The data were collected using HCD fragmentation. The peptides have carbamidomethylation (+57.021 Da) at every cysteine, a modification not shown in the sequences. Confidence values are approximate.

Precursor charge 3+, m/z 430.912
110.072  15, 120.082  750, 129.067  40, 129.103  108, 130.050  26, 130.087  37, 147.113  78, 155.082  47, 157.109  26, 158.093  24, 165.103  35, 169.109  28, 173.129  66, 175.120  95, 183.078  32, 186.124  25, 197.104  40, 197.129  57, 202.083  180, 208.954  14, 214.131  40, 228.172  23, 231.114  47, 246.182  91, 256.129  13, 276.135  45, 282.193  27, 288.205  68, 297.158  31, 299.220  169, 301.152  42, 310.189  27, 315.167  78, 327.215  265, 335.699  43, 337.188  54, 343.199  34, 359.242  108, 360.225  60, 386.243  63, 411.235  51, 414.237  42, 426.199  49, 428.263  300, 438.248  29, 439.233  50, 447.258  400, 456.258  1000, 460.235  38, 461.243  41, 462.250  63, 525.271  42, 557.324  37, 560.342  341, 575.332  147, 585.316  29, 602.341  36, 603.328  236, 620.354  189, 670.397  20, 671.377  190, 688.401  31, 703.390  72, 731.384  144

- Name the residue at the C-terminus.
  Lysine (K)

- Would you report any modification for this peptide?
  No, nothing to report.

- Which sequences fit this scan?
  RGLEFQISNVK
Match confidence: almost certain
Other possibilities: none

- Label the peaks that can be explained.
  m/z 120.082: imm. F
m/z 129.103: y1-H2O+
m/z 130.087: y1-NH3+
m/z 147.113: y1+
m/z 197.104: b2-NH3+
m/z 202.083: int SN
m/z 214.131: b2+
m/z 228.172: y2-H2O+
m/z 246.182: y2+
m/z 276.135: int FQ
m/z 297.158: int ISN-H2O
m/z 299.220: a3+
m/z 301.152: int SNV
m/z 310.189: b3-NH3+
m/z 315.167: int ISN
m/z 327.215: b3+
m/z 335.699: y6-H2O++
m/z 343.199: y3-NH3+
m/z 360.225: y3+
m/z 414.237: int ISNV
m/z 428.263: a4+
m/z 438.248: b4-H2O+
m/z 439.233: b4-NH3+
m/z 447.258: y4+
m/z 456.258: b4+
m/z 560.342: y5+
m/z 575.332: a5+
m/z 585.316: b5-H2O+
m/z 603.328: b5+
m/z 670.397: y6-H2O+
m/z 671.377: y6-NH3+
m/z 688.401: y6+
m/z 703.390: a6+
m/z 731.384: b6+

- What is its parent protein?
  Nuclear valosin-containing protein-like (NVL, O15381), residues 253 to 263.

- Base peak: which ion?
  m/z 456.258 represents b4+, namely the first 4 residues (RGLE), charge 1+.

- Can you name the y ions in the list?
  y1, y2, y3, y4, y5 and y6.

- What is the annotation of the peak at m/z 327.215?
  The ion b3+ accounts for m/z 327.215: the first 3 residues (RGL), charge 1+.